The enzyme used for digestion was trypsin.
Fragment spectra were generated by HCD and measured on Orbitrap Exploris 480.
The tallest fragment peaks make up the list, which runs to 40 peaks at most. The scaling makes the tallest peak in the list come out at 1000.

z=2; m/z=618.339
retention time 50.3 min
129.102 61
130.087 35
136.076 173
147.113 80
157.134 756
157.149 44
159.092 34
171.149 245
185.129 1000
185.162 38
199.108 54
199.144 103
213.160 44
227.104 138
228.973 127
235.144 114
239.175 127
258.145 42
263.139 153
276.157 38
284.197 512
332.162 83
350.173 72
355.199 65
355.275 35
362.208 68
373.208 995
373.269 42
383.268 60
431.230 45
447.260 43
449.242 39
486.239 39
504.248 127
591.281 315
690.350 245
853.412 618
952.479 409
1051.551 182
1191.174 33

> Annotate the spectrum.
147.113 -> y(1), 276.157 -> y(2), 373.208 -> y(3), 504.248 -> y(4), 591.281 -> y(5), 690.350 -> y(6), 853.412 -> y(7), 952.479 -> y(8), 1051.551 -> y(9), 185.129 -> b(2), 284.197 -> b(3), 383.268 -> b(4), 129.102 -> y(1)-H2O, 130.087 -> y(1)-NH3, 258.145 -> y(2)-H2O, 355.199 -> y(3)-H2O, 486.239 -> y(4)-H2O, 157.134 -> a(2), 171.149 -> internal VV-CO, 199.108 -> internal PE-CO, 199.144 -> internal VV, 213.160 -> internal LV, 227.104 -> internal PE, 235.144 -> internal VY-CO, 263.139 -> internal VY, 332.162 -> internal YVS-H2O, 350.173 -> internal YVS, 362.208 -> internal VVY, 449.242 -> internal VYVS, 136.076 -> Y immonium

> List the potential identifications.
ALVVYVSMPEK (99%)

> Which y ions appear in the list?
y1, y2, y3, y4, y5, y6, y7, y8 and y9.

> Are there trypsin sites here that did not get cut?
The peptide contains none.